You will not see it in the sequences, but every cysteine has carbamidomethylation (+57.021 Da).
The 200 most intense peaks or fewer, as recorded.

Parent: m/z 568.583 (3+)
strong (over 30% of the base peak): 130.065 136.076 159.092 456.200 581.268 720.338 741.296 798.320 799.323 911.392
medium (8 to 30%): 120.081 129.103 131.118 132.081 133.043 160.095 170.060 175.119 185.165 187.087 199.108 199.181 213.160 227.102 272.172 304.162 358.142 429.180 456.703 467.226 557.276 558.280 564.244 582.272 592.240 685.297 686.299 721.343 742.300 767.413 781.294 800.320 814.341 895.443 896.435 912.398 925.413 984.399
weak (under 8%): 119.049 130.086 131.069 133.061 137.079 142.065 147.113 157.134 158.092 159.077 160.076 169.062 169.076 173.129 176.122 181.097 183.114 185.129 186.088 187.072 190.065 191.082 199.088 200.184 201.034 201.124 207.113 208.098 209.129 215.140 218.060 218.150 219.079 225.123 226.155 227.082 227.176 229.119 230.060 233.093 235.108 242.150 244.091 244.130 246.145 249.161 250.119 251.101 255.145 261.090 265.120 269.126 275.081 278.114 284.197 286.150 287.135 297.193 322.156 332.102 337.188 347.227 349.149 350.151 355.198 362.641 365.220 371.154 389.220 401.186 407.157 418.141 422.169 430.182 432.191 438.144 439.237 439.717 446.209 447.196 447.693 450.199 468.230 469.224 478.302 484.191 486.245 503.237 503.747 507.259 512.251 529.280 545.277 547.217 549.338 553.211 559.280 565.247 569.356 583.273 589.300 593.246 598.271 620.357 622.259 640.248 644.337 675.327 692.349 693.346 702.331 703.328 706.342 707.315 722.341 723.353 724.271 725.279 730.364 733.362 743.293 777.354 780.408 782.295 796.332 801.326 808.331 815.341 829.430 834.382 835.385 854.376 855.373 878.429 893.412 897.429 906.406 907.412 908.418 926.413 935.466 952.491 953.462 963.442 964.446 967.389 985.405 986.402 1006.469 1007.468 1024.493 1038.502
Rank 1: KPEMAYWGCNYER
Match probability: 99%
Modified residues: only the fixed ones | Molecular formula: C75H106N20O22S2 | Calculated mass: 1702.7232 Da | Intensity explained: 54% | Bonds covered: 10 of 12 | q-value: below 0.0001 | Measured neutral mass: 1702.727 Da | Order not fixed by the main ion series: K1-P2, M4-A5
Matched peaks: 133.043 is imm C(cam), 136.076 is imm Y, 137.079 is imm Y 13C, 158.092 is y1-NH3, 159.092 is imm W, 160.095 is imm W 13C, 175.119 is y1, 176.122 is y1 13C, 190.065 is GC-CO internal, 199.108 is PE-CO internal, 209.129 is b2-NH3, 218.060 is GC internal, 226.155 is b2, 227.102 is PE internal, 235.108 is b4-NH3 2+, 250.119 is NY-CO internal, 261.090 is EM internal, 275.081 is CN internal, 278.114 is NY internal, 286.150 is y2-H2O, 287.135 is y2-NH3, 304.162 is y2, 322.156 is YW-CO internal, 332.102 is GCN internal, 337.188 is b3-H2O, 350.151 is YW internal, 355.198 is b3, 358.142 is PEM internal, 362.641 is y5-NH3 2+, 371.154 is y5 2+, 407.157 is NYE internal, 429.180 is PEMA internal, 430.182 is PEMA internal 13C, 438.144 is CNY internal, 450.199 is y3-NH3, 467.226 is y3, 468.230 is y3 13C, 484.191 is y7-NH3 2+, 529.280 is a5, 557.276 is b5, 558.280 is b5 13C, 559.280 is b5 13C2, 564.244 is y4-NH3, 565.247 is y4-NH3 13C, 581.268 is y4, 582.272 is y4 13C, 583.273 is y4 13C2, 592.240 is PEMAY internal, 593.246 is PEMAY internal 13C, 692.349 is a6, 693.346 is a6 13C, 702.331 is b6-H2O, 703.328 is b6-H2O 13C, 720.338 is b6, 721.343 is b6 13C, 722.341 is b6 13C2, 724.271 is y5-NH3, 725.279 is y5-NH3 13C, 741.296 is y5, 742.300 is y5 13C, 781.294 is y6-NH3, 782.295 is y6-NH3 13C, 798.320 is y6, 799.323 is y6 13C, 800.320 is y6 13C2, 801.326 is y6 13C3, 963.442 is b8, 964.446 is b8 13C, 984.399 is y7, 985.405 is y7 13C, 986.402 is y7 13C2

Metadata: Proteins were proteolysed with trypsin. Peptides were fragmented with HCD.